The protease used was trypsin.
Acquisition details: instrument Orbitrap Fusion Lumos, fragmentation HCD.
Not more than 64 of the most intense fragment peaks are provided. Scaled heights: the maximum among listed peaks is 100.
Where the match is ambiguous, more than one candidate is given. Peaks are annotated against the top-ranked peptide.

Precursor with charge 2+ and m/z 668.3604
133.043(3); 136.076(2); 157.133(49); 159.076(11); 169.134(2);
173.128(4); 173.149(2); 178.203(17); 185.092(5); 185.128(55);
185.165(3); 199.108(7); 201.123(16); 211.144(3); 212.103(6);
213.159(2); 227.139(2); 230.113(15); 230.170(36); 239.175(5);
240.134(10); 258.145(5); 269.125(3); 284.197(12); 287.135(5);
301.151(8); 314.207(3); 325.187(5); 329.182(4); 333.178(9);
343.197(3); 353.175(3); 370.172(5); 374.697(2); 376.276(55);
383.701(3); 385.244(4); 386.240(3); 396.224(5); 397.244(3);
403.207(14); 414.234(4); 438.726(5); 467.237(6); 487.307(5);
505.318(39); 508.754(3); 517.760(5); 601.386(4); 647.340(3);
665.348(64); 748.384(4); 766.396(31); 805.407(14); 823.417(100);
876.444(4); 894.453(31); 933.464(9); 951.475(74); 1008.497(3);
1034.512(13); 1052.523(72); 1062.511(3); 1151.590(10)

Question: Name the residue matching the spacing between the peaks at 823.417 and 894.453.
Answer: Observed difference: 71.036. Matching residue: alanine (A). Residue mass: 71.037.

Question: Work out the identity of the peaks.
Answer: y1 +K(tmt) at 376.276, y2 +E at 505.318, y3 +C(cam) at 665.348, y4 +T at 766.396, y5 +G at 823.417, y6 +A at 894.453, y7 +G at 951.475, y8 +T at 1052.523, y9 +V at 1151.590, b2 +AL at 185.128, b3 +V at 284.197, b4 +T at 385.244, y2-H2O at 487.307, y3-H2O at 647.340, y4-H2O at 748.384, y5-H2O at 805.407, y5-H2O^2+ at 403.207, y6-H2O at 876.444, y6-H2O^2+ at 438.726, y7-H2O at 933.464, y7-H2O^2+ at 467.237, y8-H2O at 1034.512, y8-H2O^2+ at 517.760, a2 at 157.133, int. TG at 159.076, int. VT-CO at 173.128, int. LV-CO at 185.165, int. VT at 201.123, int. TGA-H2O at 212.103, int. LV at 213.159, int. TGA at 230.113, int. VTG-H2O at 240.134, int. VTG at 258.145, int. TGAG at 287.135, int. LVT at 314.207, int. VTGA at 329.182, immonium C(cam) at 133.043, intact tag at 230.170

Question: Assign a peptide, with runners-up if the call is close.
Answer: ALVTGAGTC(cam)EK(tmt), firm, 99%

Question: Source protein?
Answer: Insulin-like growth factor-binding protein 2 (Igfbp2, P47877), residues 107 to 117.